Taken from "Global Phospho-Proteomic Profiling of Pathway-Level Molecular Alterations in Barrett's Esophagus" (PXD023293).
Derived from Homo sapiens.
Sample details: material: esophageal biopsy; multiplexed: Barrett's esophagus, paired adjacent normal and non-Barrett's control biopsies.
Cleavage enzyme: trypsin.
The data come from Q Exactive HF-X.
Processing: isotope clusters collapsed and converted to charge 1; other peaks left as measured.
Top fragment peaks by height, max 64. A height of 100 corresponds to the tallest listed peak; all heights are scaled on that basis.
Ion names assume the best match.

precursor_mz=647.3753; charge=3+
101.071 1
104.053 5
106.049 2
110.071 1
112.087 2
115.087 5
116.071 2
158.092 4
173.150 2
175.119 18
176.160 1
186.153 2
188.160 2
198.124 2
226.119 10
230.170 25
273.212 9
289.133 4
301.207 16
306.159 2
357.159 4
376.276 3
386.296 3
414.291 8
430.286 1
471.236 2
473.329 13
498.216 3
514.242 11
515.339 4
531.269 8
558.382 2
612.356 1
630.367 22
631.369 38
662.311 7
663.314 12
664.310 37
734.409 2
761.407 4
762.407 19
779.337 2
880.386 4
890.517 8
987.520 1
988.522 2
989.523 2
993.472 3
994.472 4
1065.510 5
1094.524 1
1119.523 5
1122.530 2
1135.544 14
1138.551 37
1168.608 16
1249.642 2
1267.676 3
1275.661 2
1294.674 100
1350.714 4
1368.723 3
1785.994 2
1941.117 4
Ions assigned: y1 +K(+229.16) at 376.276; y2 +P at 473.329; b4 at 890.517; b6 +YD at 1168.608; b7 +V at 1267.676; b8 +T at 1368.723; b8-H2O at 1350.714; imm M at 104.053; intact tag at 230.170
Candidate: (+229.16)-MK(+229.16)GDYDVTVPK(+229.16)
Reliability: 0.90
Modifications: a TMT 6/10/11-plex tag on the N-terminus, a TMT 6/10/11-plex tag on K2 and a TMT 6/10/11-plex tag on K11; Precursor error: -0.8 ppm; Bond coverage: 6 of 10; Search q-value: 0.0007; Organism: Homo sapiens